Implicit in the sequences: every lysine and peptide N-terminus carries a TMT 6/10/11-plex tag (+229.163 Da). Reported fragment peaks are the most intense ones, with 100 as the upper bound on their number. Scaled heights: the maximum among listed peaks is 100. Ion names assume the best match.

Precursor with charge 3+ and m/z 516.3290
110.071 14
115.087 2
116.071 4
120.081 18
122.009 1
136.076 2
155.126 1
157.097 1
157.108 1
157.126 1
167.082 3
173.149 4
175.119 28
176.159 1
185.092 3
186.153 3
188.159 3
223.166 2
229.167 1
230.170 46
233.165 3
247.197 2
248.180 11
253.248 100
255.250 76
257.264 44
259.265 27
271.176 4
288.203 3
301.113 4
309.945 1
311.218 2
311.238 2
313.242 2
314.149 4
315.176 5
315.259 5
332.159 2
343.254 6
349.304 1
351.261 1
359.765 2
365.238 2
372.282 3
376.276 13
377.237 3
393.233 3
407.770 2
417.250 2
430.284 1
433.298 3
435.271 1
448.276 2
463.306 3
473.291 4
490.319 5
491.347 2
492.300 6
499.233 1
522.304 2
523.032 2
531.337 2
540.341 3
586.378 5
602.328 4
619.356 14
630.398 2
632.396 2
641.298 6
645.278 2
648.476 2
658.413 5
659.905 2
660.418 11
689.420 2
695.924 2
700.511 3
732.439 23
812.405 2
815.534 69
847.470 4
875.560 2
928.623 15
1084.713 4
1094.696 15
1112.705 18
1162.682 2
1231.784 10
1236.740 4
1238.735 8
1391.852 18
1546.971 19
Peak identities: y1 (175.119); y2 (288.203); y3 (435.271); y4 (522.304); y5 (619.356); y6 (732.439); y7 (847.470); b1 (343.254); b2 (700.511); b3 (815.534); b4 (928.623); b6 (1112.705); y1-H2O (157.108); y2-NH3 (271.176); y5-NH3 (602.328); b6-H2O (1094.696); a1 (315.259); a6 (1084.713); p (1546.971); int. PSF-H2O (314.149); int. PSF (332.159); int. KDI (586.378); imm(F) (120.081); intact tag (230.170)
Possible sequences: {"LKDIPSFIR": "98%"}
Modifications: only the fixed ones
Formula: C67[13C]8H125N15[15N]2O17
Theoretical neutral mass: 1545.9648 Da
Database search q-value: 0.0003
Precursor neutral mass: 1545.965 Da
Order not fixed by the main ion series: none

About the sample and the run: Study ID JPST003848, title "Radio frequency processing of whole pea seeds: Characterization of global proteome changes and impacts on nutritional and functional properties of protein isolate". The sample was taken from Lathyrus oleraceus subsp. oleraceus. Sample conditions: material: seed protein isolate. The digestion used trypsin. Analysis was carried out on Q Exactive.